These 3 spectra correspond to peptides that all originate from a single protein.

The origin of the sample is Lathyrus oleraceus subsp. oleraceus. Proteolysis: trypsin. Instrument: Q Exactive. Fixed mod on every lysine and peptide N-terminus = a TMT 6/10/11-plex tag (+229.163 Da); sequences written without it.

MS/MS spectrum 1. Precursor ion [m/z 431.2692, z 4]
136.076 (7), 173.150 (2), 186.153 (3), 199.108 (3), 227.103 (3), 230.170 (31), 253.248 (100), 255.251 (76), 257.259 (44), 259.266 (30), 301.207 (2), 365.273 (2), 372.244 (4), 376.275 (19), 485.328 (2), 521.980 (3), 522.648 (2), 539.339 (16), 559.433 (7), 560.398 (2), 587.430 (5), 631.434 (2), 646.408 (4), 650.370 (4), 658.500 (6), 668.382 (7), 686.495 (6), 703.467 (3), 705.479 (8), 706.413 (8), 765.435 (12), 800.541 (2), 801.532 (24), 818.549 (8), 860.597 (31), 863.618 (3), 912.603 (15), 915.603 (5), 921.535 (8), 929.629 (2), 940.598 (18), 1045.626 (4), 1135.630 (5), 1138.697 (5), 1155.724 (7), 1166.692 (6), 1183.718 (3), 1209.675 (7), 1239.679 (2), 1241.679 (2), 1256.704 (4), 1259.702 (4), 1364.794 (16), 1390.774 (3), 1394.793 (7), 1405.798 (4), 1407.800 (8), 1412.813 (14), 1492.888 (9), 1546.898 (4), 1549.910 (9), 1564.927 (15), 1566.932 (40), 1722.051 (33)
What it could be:
#1 KVDRPEYK, probability 0.99
What each peak is: {"y1+": 376.275, "y2+": 539.339, "y3+": 668.382, "y4+": 765.435, "y5+": 921.535, "y7+": 1135.630, "b1+": 587.430, "b2+": 686.495, "b6+": 1183.718, "y3-H2O+": 650.370, "b4-NH3+": 940.598, "b6-NH3+": 1166.692, "a1+": 559.433, "a2+": 658.500, "a6+": 1155.724, "prec+": 1722.051, "immonium Y": 136.076, "cleaved tag": 230.170}

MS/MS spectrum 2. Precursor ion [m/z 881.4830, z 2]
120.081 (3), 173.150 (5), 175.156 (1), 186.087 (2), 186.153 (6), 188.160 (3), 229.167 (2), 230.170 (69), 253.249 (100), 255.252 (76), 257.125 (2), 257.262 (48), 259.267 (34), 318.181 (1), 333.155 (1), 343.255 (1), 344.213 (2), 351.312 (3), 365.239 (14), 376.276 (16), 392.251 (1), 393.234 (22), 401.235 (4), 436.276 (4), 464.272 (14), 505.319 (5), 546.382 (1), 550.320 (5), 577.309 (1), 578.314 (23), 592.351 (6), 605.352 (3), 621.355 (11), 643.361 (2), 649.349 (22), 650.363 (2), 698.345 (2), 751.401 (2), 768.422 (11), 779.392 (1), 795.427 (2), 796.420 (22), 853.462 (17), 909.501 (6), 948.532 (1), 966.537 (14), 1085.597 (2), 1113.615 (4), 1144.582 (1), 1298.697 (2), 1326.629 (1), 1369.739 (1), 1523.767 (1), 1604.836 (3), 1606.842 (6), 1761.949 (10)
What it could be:
#1 YANAFLGFGSEK, probability 0.99
What each peak is: {"y1+": 376.276, "y2+": 505.319, "y3+": 592.351, "y6+": 853.462, "y8+": 1113.615, "y10+": 1298.697, "y11+": 1369.739, "b1+": 393.234, "b2+": 464.272, "b3+": 578.314, "b4+": 649.349, "b5+": 796.420, "b6+": 909.501, "b5-NH3+": 779.392, "a1+": 365.239, "a2+": 436.276, "a3+": 550.320, "a4+": 621.355, "a5+": 768.422, "prec+": 1761.949, "internal ANA": 257.125, "internal FLG": 318.181, "internal NAF": 333.155, "immonium F": 120.081, "cleaved tag": 230.170}

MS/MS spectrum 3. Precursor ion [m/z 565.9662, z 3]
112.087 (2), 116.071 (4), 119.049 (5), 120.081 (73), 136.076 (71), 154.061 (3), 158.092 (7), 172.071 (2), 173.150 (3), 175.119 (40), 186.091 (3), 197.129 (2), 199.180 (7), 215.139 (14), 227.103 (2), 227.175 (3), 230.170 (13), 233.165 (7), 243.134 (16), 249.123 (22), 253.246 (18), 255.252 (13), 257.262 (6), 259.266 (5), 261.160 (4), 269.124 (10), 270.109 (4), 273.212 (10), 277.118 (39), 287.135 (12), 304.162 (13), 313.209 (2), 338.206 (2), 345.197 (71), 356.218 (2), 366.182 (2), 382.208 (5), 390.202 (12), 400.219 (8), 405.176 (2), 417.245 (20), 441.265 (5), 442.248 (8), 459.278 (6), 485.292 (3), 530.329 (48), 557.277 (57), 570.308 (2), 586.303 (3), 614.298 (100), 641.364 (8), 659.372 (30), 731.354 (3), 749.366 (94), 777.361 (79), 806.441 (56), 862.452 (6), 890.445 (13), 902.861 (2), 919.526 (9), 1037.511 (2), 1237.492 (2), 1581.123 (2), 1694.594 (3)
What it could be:
#1 DPDGYIFEILER, probability 0.99
What each peak is: {"y1+": 175.119, "y2+": 304.162, "y3+": 417.245, "y4+": 530.329, "y5+": 659.372, "y6+": 806.441, "y7+": 919.526, "y9++": 570.308, "b1+": 345.197, "b2+": 442.248, "b3+": 557.277, "b4+": 614.298, "b5+": 777.361, "b6+": 890.445, "b7+": 1037.511, "y1-NH3+": 158.092, "y2-NH3+": 287.135, "y3-NH3+": 400.219, "y5-H2O+": 641.364, "a4+": 586.303, "a5+": 749.366, "a6+": 862.452, "internal IL-CO": 199.180, "internal EI-CO": 215.139, "internal IL": 227.175, "internal IF-CO": 233.165, "internal EI": 243.134, "internal FE-CO": 249.123, "internal IF": 261.160, "internal PDG": 270.109, "internal FE": 277.118, "internal EIL-H2O": 338.206, "internal EIL": 356.218, "internal IFE": 390.202, "immonium R-NH3": 112.087, "immonium F": 120.081, "immonium Y": 136.076, "cleaved tag": 230.170}

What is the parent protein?
Lactoylglutathione lyase (KIW84_014886, A0A9D5BP87, Pisum sativum).

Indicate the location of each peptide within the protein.
YANAFLGFGSEK (58-69), DPDGYIFEILER (134-145), KVDRPEYK (180-187).

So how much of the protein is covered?
11% coverage, from 32 of 288 residues.